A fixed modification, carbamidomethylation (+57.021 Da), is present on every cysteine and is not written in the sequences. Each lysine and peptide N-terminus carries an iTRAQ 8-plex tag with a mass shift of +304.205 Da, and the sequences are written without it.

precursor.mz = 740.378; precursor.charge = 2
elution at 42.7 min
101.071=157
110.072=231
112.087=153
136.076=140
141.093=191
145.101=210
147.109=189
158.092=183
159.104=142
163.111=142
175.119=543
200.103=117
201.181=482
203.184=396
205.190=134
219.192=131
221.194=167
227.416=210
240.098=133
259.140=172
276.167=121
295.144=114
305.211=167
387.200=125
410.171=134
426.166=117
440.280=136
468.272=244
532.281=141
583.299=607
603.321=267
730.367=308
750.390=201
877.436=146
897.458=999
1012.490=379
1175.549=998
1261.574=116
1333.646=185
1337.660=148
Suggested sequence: YDFFAQQTR
Probability correct: 99%
Molecular formula: C61[13C]7H98N17[15N]O19 | Calculated mass: 1478.7461 Da | Intensity explained: 56% | Bonds covered: 7 of 8 | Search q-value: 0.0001 | Source protein: Mesoderm induction early response protein 1 (MIER1, A0A8C2NR51) | Organism: Capra hircus | Precursor neutral mass: 1478.741 Da | Residues the ladder does not order: none
Peak identities: immonium Q 101.071 | immonium R-NH3 112.087 | immonium Y 136.076 | y1-NH3+ 158.092 | y1+ 175.119 | internal AQ 200.103 | y2-NH3+ 259.140 | y2+ 276.167 | internal FF 295.144 | cleaved tag 305.211 | y3-NH3+ 387.200 | internal DFF 410.171 | a1+ 440.280 | b1+ 468.272 | y4+ 532.281 | b2+ 583.299 | y5+ 603.321 | b3+ 730.367 | y6+ 750.390 | b4+ 877.436 | y7+ 897.458 | y8+ 1012.490

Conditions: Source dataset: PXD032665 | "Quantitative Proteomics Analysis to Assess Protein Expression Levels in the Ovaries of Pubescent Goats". Source organism: Capra hircus. Recorded for this sample: strain: Anhui white goat; material: ovary; itraq mix: prepubertal and pubertal ovaries. Enzyme used for proteolysis: trypsin. Mass spectrometer used: Q Exactive HF.